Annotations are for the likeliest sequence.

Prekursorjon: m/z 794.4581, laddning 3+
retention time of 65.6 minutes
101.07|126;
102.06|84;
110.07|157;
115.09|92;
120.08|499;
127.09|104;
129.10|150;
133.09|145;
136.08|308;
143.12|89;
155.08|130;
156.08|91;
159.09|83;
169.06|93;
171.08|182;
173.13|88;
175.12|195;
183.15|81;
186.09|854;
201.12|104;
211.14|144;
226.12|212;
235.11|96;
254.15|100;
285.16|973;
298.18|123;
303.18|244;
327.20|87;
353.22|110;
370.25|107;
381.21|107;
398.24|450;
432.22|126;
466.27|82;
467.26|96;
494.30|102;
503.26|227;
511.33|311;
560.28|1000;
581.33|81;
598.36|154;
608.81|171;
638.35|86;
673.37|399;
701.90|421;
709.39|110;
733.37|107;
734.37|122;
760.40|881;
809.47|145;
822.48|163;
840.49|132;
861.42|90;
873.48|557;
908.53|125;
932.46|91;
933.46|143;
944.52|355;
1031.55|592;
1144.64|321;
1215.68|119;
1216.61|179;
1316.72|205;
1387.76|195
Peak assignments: 560.28 is y5; 285.16 is b3; 760.40 is y7; 186.09 is b2; 1031.55 is y10; 873.48 is y8; 398.24 is b4; 673.37 is y6; 944.52 is y9; 1144.64 is y11; 511.33 is b5; 303.18 is y2; 503.26 is y4; 1316.72 is y13; 1387.76 is y14; 175.12 is y1; 598.36 is b6; 211.14 is int(PL); 432.22 is y3; 101.07 is imm. Q; 298.18 is int(LSP); 1215.68 is y12; 370.25 is a4; 381.21 is b4-NH3; 201.12 is int(LS); 494.30 is b5-NH3; 169.06 is b2-NH3; 173.13 is int(LS-CO); 327.20 is int(NVL); 102.06 is imm. E; 581.33 is b6-NH3; 183.15 is int(PL-CO)
Best hit: ANVLLSPLSVATALSALSLGAEQR [confident, 99%]
Elemental formula: C104H181N29O34
Theoretical neutral mass: 2380.3326 Da
Mass error: +8.3 ppm
Matched intensity: 66%
Cleavages seen: 19 of 23
Observed mass: 2380.352 Da
Order not fixed by the main ion series: A1-N2, P7-V10

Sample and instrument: The sample: organism: Panthera tigris; material: bone; setting: modern museum specimen; extract: ammonium bicarbonate extraction, trypsin digestion. Enzyme: trypsin. The instrument was Orbitrap Exploris 480, and the fragmentation method was HCD.